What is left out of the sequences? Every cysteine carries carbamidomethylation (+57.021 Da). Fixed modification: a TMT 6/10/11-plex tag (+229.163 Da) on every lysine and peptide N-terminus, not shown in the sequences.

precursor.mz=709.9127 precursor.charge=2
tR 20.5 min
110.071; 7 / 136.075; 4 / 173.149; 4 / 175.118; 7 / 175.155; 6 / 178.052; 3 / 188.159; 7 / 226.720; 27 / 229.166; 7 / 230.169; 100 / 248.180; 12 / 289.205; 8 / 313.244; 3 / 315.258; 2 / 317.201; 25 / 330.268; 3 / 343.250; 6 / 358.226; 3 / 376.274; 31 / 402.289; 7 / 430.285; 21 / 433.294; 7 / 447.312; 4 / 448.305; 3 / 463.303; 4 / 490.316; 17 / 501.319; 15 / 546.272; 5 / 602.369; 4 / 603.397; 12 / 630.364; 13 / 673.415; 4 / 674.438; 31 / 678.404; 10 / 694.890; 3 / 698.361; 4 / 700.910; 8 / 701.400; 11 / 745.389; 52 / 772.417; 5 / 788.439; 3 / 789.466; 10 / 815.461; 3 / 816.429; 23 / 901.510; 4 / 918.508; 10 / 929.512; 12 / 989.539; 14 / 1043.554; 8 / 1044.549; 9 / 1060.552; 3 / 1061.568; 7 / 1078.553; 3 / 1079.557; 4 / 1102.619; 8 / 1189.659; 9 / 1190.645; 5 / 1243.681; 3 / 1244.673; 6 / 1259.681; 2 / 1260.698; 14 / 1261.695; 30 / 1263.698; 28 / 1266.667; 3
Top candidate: SLAEDALNK
Probability: 0.99
Could also be: none
Mods: only the fixed ones | Molecular formula: C56[13C]8H109N13[15N]2O20 | Monoisotopic mass: 1417.8182 Da | Share of listed intensity explained: 63% | Neutral mass: 1417.811 Da | Order not fixed by the main ion series: none
Annotated peaks: 230.169 (whole tag); 745.389 (b5); 376.274 (y1); 674.438 (y4); 317.201 (b1); 816.429 (b6); 430.285 (b2); 490.316 (y2); 501.319 (b3); 989.539 (y7); 630.364 (b4); 929.512 (b7); 603.397 (y3); 701.400 (prec-NH3 2+); 789.466 (y5); 918.508 (y6); 1044.549 (b8 isotope); 1043.554 (b8); 700.910 (prec-H2O 2+); 289.205 (a1); 1102.619 (y8); 402.289 (a2); 602.369 (a4); 901.510 (a7); 788.439 (a6)

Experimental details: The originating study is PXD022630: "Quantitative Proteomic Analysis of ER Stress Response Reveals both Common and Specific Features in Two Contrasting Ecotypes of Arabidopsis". Sample source (organism): Arabidopsis thaliana. Conditions of this sample: material: whole seedlings. Proteins were digested with trypsin. Measured on Q Exactive (HCD).